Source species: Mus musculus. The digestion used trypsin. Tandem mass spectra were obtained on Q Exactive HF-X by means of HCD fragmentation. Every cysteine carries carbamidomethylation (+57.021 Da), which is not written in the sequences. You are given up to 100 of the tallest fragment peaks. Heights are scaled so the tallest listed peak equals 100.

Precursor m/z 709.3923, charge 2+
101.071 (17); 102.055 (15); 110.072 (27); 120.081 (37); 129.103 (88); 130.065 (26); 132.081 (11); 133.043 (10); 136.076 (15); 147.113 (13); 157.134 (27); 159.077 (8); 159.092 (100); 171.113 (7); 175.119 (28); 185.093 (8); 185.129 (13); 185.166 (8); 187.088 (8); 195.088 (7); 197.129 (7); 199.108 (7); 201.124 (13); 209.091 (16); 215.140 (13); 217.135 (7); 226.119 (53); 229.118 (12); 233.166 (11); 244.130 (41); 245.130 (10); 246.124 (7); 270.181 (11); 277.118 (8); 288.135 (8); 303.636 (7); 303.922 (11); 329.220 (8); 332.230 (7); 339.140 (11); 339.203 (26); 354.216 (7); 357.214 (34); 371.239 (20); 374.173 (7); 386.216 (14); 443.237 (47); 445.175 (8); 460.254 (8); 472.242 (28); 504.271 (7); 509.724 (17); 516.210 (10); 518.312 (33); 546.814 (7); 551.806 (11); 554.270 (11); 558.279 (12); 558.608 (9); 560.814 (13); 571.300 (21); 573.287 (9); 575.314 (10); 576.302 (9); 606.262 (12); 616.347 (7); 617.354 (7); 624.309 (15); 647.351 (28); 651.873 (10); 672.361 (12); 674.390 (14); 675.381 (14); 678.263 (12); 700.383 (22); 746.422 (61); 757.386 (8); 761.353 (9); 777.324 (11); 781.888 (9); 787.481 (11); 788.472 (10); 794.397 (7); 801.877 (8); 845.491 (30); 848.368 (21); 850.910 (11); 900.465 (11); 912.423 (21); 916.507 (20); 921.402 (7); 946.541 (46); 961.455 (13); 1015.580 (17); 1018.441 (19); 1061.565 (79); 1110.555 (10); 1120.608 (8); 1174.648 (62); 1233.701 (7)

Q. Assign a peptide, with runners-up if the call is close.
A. DKLDTVVEFPVR, good, 90%

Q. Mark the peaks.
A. E immonium at 102.06; F immonium at 120.08; y(1) at 175.12; b(2)-18 at 226.12; b(2) at 244.13; a(3) at 329.22; b(3)-18 at 339.20; y(3)-17 at 354.22; b(3) at 357.21; y(3) at 371.24; int. EFP at 374.17; b(7)^2 at 386.22; b(4) at 472.24; y(4) at 518.31; b(5) at 573.29; y(5) at 647.35; y(11)^2 at 651.87; b(6) at 672.36; parent-18^2 at 700.38; y(6) at 746.42; y(7) at 845.49; b(8) at 900.47; y(8) at 946.54; y(9) at 1061.57; y(10) at 1174.65

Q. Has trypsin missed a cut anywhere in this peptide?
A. It contains 1, located after K2.

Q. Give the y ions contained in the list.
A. y1, y3, y4, y5, y6, y7, y8, y9, y10 and y11.

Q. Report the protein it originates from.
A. Ubiquitin carboxyl-terminal hydrolase 4 (Usp4, P35123), residues 835 to 846.

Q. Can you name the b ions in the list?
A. b2, b3, b4, b5, b6, b7 and b8.